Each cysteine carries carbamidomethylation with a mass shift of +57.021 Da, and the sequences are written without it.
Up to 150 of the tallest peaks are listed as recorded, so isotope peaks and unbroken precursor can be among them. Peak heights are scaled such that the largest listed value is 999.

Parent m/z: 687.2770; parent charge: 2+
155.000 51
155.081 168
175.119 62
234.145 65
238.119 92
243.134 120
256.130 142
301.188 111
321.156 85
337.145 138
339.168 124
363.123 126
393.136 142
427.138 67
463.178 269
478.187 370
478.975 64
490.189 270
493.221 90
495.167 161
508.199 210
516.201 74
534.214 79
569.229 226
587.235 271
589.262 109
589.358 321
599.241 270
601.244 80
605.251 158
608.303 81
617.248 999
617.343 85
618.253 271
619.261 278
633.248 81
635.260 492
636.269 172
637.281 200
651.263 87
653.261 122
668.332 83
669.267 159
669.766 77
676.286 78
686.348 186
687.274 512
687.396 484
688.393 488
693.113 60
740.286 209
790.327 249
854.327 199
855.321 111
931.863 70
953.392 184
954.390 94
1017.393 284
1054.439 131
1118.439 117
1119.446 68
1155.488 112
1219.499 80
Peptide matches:
1. GPTTYNSCGNM(+15.99)R: highly likely, 90%
Modifications: oxidation on M11; Formula: C53H84N18O21S2; Precursor mass error: -7.7 ppm; Intensity explained: 22%; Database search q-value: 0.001; Neutral mass: 1372.539 Da; Residues whose order the peaks leave open: G1-P2, S7-C8, G9-M11
Peak annotations: 155.081: b2 | 175.119: y1 | 238.119: b3-H2O | 256.130: b3 | 339.168: b4-H2O | 493.221: y4 | 601.244: y10-H2O++ | 676.286: y6-CH4SO | 740.286: y6 | 790.327: y7-CH4SO | 854.327: y7 | 953.392: y8-CH4SO | 954.390: y8-CH4SO iso1 | 1017.393: y8 | 1054.439: y9-CH4SO | 1118.439: y9 | 1119.446: y9 iso1 | 1155.488: y10-CH4SO | 1219.499: y10

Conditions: Sampled organism(s): Aquifex aeolicus. Conditions of this sample: strain: VF5; material: cells; medium: SME mineral medium with thiosulfate under H2/CO2; time: late exponential phase; extract: total protein extract (5% SDS), S-Trap digestion. Enzyme: trypsin. Which instrument and fragmentation? Q Exactive and HCD.